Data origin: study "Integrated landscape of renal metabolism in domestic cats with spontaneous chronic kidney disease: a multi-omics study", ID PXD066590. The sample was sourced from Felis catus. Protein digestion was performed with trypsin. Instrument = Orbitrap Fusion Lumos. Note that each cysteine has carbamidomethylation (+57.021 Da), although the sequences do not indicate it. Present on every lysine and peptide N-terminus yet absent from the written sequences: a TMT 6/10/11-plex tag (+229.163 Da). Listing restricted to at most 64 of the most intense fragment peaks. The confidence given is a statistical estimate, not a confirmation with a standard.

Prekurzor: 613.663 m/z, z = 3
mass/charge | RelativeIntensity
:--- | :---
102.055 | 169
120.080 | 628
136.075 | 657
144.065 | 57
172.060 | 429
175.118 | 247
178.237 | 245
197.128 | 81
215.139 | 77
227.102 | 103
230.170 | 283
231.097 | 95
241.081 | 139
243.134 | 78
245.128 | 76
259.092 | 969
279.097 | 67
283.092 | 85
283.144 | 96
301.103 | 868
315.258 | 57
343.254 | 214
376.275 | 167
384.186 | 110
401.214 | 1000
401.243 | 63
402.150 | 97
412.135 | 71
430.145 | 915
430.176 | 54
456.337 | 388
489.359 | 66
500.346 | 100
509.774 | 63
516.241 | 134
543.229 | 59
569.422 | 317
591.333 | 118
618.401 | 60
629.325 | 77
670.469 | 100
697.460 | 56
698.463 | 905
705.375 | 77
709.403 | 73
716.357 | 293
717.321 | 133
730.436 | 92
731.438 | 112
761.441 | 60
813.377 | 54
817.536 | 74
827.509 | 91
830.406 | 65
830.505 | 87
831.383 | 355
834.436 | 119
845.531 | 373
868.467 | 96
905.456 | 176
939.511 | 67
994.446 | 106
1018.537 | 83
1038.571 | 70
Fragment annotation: 175.118: y1 +R; 401.214: y3 +PE; 516.241: y4 +D; 629.325: y5 +L; 716.357: y6 +S; 831.383: y7 +D; 994.446: y8 +Y; 343.254: b1 +L; 456.337: b2 +L; 569.422: b3 +I; 698.463: b4 +E; 845.531: b5 +F; 384.186: y3-17; 813.377: y7-18; 315.258: a1; 670.469: a4; 817.536: a5; 215.139: int(IE-28); 227.102: int(PE); 243.134: int(IE); 279.097: int(YD); 102.055: E immonium; 120.080: F immonium; 136.075: Y immonium; 230.170: whole tag
Proposed sequence: LLIEFYDSLDPER 99%
Modifications: only the fixed ones
Calculated mass: 1837.9665 Da
Bonds covered: 11 of 12
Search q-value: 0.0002
Residues the ladder does not order: P11-E12